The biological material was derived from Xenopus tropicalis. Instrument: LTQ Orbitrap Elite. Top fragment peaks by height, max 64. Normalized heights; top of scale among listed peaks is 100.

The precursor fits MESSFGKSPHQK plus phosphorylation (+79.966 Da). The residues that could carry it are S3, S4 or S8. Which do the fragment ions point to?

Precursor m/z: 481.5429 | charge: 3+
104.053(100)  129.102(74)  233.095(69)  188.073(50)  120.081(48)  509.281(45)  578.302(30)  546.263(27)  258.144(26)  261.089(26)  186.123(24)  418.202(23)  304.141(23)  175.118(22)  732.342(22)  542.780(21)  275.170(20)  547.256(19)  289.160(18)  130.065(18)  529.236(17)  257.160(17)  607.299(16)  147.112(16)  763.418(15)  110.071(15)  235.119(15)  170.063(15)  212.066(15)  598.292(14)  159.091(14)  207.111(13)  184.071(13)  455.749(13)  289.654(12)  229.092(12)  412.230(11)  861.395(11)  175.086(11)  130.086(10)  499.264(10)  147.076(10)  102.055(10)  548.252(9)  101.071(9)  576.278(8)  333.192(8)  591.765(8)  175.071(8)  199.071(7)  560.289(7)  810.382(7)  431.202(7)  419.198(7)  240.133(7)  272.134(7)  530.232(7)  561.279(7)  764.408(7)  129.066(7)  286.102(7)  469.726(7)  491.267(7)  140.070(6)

S8 fits y7++ at 431.202 and y7 at 861.395; the alternative, S4, fails to. ion(s): y7++ at 431.202, y9++ at 548.252 and y7 at 861.395 | fits: S8 | does not fit: S3. The position is S8, as in MESSFGKS[Phospho]PHQK.

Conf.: 0.99
Fragment assignments: Q immonium at 101.07 | E immonium at 102.06 | M immonium at 104.05 | H immonium at 110.07 | F immonium at 120.08 | y1-H2O at 129.10 | y1-NH3 at 130.09 | int(SS-CO) at 147.08 | y1 at 147.11 | int(SS) at 175.07 | int(GK) at 186.12 | a2 at 233.10 | int(PH) at 235.12 | y2-H2O at 257.16 | y2-NH3 at 258.14 | b2 at 261.09 | y2 at 275.17 | y5-H3PO4++ at 289.65 | int(FGK) at 333.19 | y3 at 412.23 | y7++ at 431.20 | y8-H3PO4++ at 455.75 | y4-H2O at 491.27 | y9-H3PO4++ at 499.26 | y4 at 509.28 | y10-H3PO4++ at 542.78 | y9++ at 548.25 | y5-H3PO4 at 578.30 | y10++ at 591.77 | y11-H3PO4++ at 607.30 | y7-H3PO4 at 763.42 | y7 at 861.40